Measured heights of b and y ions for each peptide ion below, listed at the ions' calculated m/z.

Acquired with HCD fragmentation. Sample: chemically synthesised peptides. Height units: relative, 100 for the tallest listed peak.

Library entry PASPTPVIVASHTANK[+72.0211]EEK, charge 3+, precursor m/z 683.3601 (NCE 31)
169.097 100.00 "b2"
256.129 69.14 "b3"
797.925 60.06 "y14++"
605.314 33.03 "y4"
276.155 26.44 "y2"
147.113 25.98 "y1"
891.442 20.09 "y7"
1186.570 15.80 "y10"
940.492 14.20 "y17++"
848.449 13.40 "y15++"
1285.638 13.01 "y11"
454.230 12.13 "b5"
790.394 10.96 "y6"
643.323 9.79 "y11++"
1115.533 9.55 "y9"
976.010 9.01 "y18++"
699.865 6.97 "y12++"
1028.501 6.46 "y8"
1398.722 6.20 "y12"
353.182 5.04 "b4"
558.270 4.93 "y9++"
719.357 4.81 "y5"
514.754 4.79 "y8++"
593.789 4.22 "y10++"
951.484 3.52 "b18++"
1594.844 3.04 "y14"
551.282 2.67 "b6"
862.503 1.98 "b9"
1020.572 1.79 "b11"
722.383 1.60 "b15++"
650.351 0.41 "b7"

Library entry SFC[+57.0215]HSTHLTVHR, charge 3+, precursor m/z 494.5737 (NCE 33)
512.294 100.00 "y4"
175.119 55.81 "y1"
544.291 48.27 "y9++"
624.307 39.67 "y10++"
625.378 36.13 "y5"
411.246 23.93 "y3"
475.762 20.21 "y8++"

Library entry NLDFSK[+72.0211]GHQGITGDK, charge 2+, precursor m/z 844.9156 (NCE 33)
228.134 100.00 "b2"
147.113 94.24 "y1"
343.161 61.96 "b3"
420.209 49.41 "y4"
912.453 44.07 "y9"
319.161 38.11 "y3"
590.314 33.35 "y6"
855.432 22.66 "y8"
262.140 22.22 "y2"
718.373 21.83 "y7"
1112.569 20.01 "y10"

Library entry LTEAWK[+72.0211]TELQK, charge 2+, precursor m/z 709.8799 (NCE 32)
147.113 100.00 "y1"
1004.541 50.73 "y7"
215.139 39.65 "b2"
618.346 33.64 "y5"
818.462 33.57 "y6"
1204.621 27.10 "y9"
388.255 15.50 "y3"
344.182 15.31 "b3"
415.219 15.16 "b4"
1075.578 13.23 "y8"
275.171 10.47 "y2"
538.293 8.83 "y8++"
502.774 8.70 "y7++"
902.462 8.03 "b7"
1031.504 7.82 "b8"
1305.668 2.60 "y10"
516.256 2.55 "b8++"
602.814 2.52 "y9++"
1144.589 1.48 "b9"

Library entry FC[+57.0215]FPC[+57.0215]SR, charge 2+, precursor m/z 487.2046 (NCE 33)
519.234 100.00 "y4"
666.303 90.77 "y5"
308.106 29.22 "b2"
826.333 25.83 "y6"
175.119 19.79 "y1"
260.121 9.33 "y4++"
422.182 6.97 "y3"
262.151 4.01 "y2"
333.655 1.89 "y5++"
413.670 1.12 "y6++"
455.175 0.91 "b3"

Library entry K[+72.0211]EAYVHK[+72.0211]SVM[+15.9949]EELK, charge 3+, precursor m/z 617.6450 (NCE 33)
147.113 100.00 "y1"
761.385 84.57 "y12++"
330.166 82.52 "b2"
260.197 75.54 "y2"
851.418 71.24 "y7"
1051.534 68.55 "y8"
594.800 64.84 "y9++"
401.203 62.89 "b3"
825.906 37.01 "y13++"
1188.593 34.99 "y9"
800.394 34.40 "b6"
644.334 28.39 "y10++"
764.386 25.15 "y6"
564.266 23.74 "b4"
665.317 22.73 "y5"
725.866 16.20 "y11++"
500.759 16.19 "b7++"
663.335 15.77 "b5"
544.275 15.48 "b8++"
389.239 14.39 "y3"
667.326 12.12 "b10++"
518.282 11.54 "y4"
400.701 11.38 "b6++"
526.271 11.30 "y8++"
1287.661 6.70 "y10"
593.809 6.62 "b9++"
1087.542 6.60 "b8"
1000.510 6.05 "b7"
1186.610 5.80 "b9"

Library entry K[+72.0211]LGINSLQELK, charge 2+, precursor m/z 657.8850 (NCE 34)
1001.563 100.00 "y9"
371.229 40.21 "b3"
831.457 30.86 "y7"
314.207 20.08 "b2"
1114.647 17.88 "y10"
147.113 14.98 "y1"
944.541 10.46 "y8"
260.197 10.02 "y2"
517.298 9.89 "y4"
717.414 9.11 "y6"
630.382 6.90 "y5"
389.239 6.43 "y3"
484.313 2.66 "b4"
598.356 1.80 "b5"
343.198 1.34 "b6++"

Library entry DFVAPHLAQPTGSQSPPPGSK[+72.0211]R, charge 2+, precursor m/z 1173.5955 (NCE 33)
1367.691 100.00 "y13"
810.447 50.39 "y7"
1566.787 45.09 "y15"
957.495 37.04 "y18++"
667.320 33.33 "b6"
1495.750 31.25 "y14"
263.103 26.51 "b2"
780.404 26.07 "b7"
362.171 25.56 "b3"
851.441 23.78 "b8"
979.500 20.94 "b9"
1679.871 14.95 "y16"
713.394 13.49 "y6"
1169.591 12.78 "y11"
175.119 11.65 "y1"
897.479 11.30 "y8"
1913.983 10.33 "y18"
1270.639 9.12 "y12"
993.014 7.31 "y19++"
616.341 7.04 "y5"
908.969 7.01 "y17++"
1536.744 5.65 "b15"
1025.537 5.52 "y9"
433.208 5.10 "b4"

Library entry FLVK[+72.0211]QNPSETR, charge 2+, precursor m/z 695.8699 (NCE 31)
261.160 100.00 "b2"
175.119 89.11 "y1"
589.294 75.39 "y5"
1031.512 69.29 "y8"
703.337 67.92 "y6"
831.396 60.55 "y7"
1130.580 31.74 "y9"
276.167 24.95 "y2"
516.259 19.63 "y8++"
360.228 15.21 "b3"
405.209 10.91 "y3"
560.344 8.65 "b4"
492.241 6.15 "y4"
558.290 3.58 "b9++"
622.336 3.18 "y10++"
493.769 2.91 "b8++"
1115.573 2.61 "b9"
1243.664 1.10 "y10"
1216.621 0.76 "b10"

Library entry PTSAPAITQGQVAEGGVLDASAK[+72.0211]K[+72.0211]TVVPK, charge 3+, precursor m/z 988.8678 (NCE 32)
244.166 100.00 "y2"
638.351 29.27 "b7"
343.234 24.91 "y3"
147.113 17.77 "y1"
357.177 16.16 "b4"
867.457 11.68 "b9"
1287.715 9.57 "y11"
743.466 9.18 "y6"
1400.800 9.09 "y12"
1101.651 8.72 "y9"
1052.537 8.70 "b11"
943.582 8.20 "y7"
543.350 7.67 "y5"
525.267 7.15 "b6"
1014.619 6.90 "y8"
1151.605 6.72 "b12"
286.140 5.68 "b3"
739.398 5.62 "b8"
1172.688 5.36 "y10"
442.302 5.27 "y4"
1465.728 4.52 "b16"
199.108 4.06 "b2"
1222.643 3.34 "b13"
1351.685 2.91 "b14"
1613.911 1.43 "y15"
454.230 1.25 "b5"
1499.868 1.01 "y13"
1742.953 0.97 "y16"
1111.569 0.85 "b23++"
1113.602 0.62 "y21++"
551.329 0.58 "y9++"
1813.991 0.46 "y17"
1863.945 0.40 "b20"
1950.977 0.28 "b21"
1792.908 0.24 "b19"
1408.707 0.11 "b15"

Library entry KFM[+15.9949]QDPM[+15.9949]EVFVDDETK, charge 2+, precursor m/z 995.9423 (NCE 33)
248.160 100.00 "y2"
666.292 92.53 "b5"
1325.593 73.10 "y11"
853.394 71.97 "y7"
607.257 68.26 "y5"
492.230 58.40 "y4"
706.325 40.70 "y6"
1138.491 27.81 "b9"
276.171 27.00 "b2"
147.113 26.46 "y1"
377.203 22.36 "y3"
952.462 20.52 "y8"
1440.620 18.35 "y12"
520.215 17.37 "b8++"
1081.505 15.75 "y9"

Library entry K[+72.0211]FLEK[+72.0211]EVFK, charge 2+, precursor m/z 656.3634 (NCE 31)
964.535 100.00 "y7"
147.113 94.04 "y1"
348.192 79.30 "b2"
851.451 57.32 "y6"
461.276 52.54 "b3"
722.408 49.00 "y5"
393.250 38.33 "y3"
294.181 35.21 "y2"
1111.603 35.16 "y8"
522.292 12.62 "y4"
919.477 8.56 "b6"
790.435 7.39 "b5"
395.721 2.92 "b5++"
460.242 2.43 "b6++"
1018.546 1.50 "b7"

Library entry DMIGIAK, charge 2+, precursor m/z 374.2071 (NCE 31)
501.340 100.00 "y5"
388.255 70.21 "y4"
218.150 44.24 "y2"
247.075 35.18 "b2"
147.113 29.32 "y1"
331.234 5.86 "y3"
632.380 3.34 "y6"
251.173 2.66 "y5++"
417.180 2.50 "b4"
360.159 2.20 "b3"
316.694 0.84 "y6++"
601.301 0.80 "b6"
530.264 0.78 "b5"